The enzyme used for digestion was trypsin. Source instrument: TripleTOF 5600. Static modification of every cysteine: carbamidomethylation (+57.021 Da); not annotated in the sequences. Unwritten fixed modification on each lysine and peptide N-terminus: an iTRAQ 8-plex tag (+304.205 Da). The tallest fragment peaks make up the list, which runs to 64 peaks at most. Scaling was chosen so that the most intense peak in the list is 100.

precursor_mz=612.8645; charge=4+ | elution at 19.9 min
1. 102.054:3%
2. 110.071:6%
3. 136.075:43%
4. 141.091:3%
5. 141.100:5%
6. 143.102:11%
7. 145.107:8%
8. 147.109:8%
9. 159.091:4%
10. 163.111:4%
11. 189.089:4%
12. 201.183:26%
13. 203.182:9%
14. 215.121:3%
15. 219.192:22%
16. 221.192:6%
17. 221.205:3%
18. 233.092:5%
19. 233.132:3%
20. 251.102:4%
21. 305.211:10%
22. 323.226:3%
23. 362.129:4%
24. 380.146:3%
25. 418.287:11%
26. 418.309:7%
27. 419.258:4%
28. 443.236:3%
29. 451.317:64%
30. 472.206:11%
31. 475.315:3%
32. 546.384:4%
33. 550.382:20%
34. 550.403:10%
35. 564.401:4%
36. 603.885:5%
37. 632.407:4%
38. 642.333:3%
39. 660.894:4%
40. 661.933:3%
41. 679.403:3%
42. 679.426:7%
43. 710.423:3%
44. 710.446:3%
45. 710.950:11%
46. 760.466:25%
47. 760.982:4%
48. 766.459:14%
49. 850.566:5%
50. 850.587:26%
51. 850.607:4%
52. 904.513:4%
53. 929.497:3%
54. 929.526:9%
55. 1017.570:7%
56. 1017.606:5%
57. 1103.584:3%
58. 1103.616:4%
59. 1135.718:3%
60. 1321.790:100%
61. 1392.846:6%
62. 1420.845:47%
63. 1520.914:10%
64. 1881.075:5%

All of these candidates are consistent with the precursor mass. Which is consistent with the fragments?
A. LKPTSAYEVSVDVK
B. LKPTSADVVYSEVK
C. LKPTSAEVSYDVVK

B fits best.

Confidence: confident
Marked peaks: 451.317 [y1], 550.382 [y2], 679.426 [y3], 766.459 [y4], 929.526 [y5], 850.587 [b2], 1135.718 [b5], 603.885 [b6^2], 1321.790 [b7], 1420.845 [b8], 760.466 [b9^2], 233.092 [internal YS-18], 251.102 [internal YS], 380.146 [internal YSE], 102.054 [imm. E], 136.075 [imm. Y], 305.211 [cleaved tag]